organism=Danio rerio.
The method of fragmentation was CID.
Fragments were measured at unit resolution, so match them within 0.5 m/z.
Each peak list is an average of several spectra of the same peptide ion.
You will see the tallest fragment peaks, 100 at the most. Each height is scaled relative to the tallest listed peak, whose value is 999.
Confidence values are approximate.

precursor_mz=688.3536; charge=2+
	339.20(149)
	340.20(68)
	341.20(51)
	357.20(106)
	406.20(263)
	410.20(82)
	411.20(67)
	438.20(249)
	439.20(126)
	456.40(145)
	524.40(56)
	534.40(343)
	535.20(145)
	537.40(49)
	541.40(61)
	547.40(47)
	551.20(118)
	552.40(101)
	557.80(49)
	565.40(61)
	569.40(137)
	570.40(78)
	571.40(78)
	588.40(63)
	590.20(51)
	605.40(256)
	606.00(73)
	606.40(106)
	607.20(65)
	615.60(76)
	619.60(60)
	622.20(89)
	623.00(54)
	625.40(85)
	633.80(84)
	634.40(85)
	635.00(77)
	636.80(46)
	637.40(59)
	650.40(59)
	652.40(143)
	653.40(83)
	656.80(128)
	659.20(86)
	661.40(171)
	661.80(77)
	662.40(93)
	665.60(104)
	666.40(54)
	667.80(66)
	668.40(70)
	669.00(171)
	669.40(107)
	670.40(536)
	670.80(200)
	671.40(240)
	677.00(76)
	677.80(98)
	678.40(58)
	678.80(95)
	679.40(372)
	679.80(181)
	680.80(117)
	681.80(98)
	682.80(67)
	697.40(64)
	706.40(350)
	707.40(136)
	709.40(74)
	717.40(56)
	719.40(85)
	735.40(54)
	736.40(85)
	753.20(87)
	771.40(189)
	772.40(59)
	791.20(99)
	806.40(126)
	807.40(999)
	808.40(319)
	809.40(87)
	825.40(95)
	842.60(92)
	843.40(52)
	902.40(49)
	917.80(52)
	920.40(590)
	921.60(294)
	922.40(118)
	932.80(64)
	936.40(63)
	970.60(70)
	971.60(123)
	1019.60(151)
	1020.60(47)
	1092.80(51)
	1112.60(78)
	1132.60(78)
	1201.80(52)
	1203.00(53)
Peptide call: ENLVLTTAQC(cam)AR
Confidence: firm
Other possibilities: none
Mods: carbamidomethylation on C10
Matched intensity: 52%
Order not shown by the fragments: E1-N2, C10-A11
Peak annotations: 807.40 is y(7); 920.40 is y(8); 670.40 is b(6); 679.40 is precursor-H2O 2+; 706.40 is y(6); 534.40 is y(4); 808.40 is y(7) 13C; 921.60 is y(8) 13C; 406.20 is y(3); 605.40 is y(5); 438.20 is b(4)-H2O; 771.40 is b(7); 1019.60 is y(9); 339.20 is b(3)-H2O; 456.40 is b(4); 652.40 is b(6)-H2O; 569.40 is b(5); 707.40 is y(6) 13C; 357.20 is b(3); 825.40 is b(8)-NH3; 842.60 is b(8); 1132.60 is y(10); 1112.60 is b(10)-H2O; 970.60 is b(9); 588.40 is y(5)-NH3; 541.40 is a(5); 772.40 is b(7) 13C; 843.40 is b(8) 13C; 1201.80 is b(11); 1020.60 is y(9) 13C